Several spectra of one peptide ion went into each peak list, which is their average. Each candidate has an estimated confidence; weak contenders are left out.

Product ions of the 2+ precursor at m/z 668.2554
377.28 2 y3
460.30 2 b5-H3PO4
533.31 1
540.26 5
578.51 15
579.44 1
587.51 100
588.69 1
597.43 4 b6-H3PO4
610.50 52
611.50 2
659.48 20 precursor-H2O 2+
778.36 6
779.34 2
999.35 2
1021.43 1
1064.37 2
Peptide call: S(+79.97)M(+15.99)SGVHTYSDR
Confidence: fairly confident, 85%
Chemical formula: C50H79N16O23PS
Monoisotopic mass: 1334.4962 Da
Intensity explained: 13%
Order not shown by the fragments: S1-Y8, S9-R11

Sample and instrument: The sample is from Plasmodium falciparum. Method used for fragmentation: CID. MS2 resolution: low (0.5 m/z tolerance).